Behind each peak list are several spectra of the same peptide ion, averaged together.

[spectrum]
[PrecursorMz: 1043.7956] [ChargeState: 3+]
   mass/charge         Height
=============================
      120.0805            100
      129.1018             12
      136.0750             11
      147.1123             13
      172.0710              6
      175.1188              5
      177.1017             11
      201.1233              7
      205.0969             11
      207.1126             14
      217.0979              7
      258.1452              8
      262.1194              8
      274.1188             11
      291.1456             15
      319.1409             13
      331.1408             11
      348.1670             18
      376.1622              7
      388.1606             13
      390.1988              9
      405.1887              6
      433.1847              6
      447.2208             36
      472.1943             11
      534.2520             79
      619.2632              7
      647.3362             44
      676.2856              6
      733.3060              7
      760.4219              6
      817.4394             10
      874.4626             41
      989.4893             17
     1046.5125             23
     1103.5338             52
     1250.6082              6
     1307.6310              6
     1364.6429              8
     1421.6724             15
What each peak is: 147.1123 [y_1], 390.1988 [y_3], 447.2208 [y_4], 534.2520 [y_5], 647.3362 [y_6], 760.4219 [y_7], 817.4394 [y_8], 874.4626 [y_9], 989.4893 [y_10], 1046.5125 [y_11], 1103.5338 [y_12], 1250.6082 [y_13], 1307.6310 [y_14], 1364.6429 [y_15], 1421.6724 [y_16], 129.1018 [y_1-H2O], 258.1452 [y_2-H2O], 217.0979 [b_2-H2O], 274.1188 [b_3-H2O], 331.1408 [b_4-H2O], 388.1606 [b_5-H2O], 207.1126 [a_2], 172.0710 [int. GN], 177.1017 [int. FG-CO], 201.1233 [int. LS], 205.0969 [int. FG], 262.1194 [int. FGG], 319.1409 [int. FGGG], 120.0805 [immonium F]
Top hit: SFGGGSFGGGGFGGGGFGGGFGGGFGGDGGLLSGNEK
Confidence: 0.90
Runners-up: none in contention
PTMs: none
Theoretical neutral mass: 3128.3649 Da
Taxon: Homo sapiens

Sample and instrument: The material is from Homo sapiens. The experiment used HCD for fragmentation.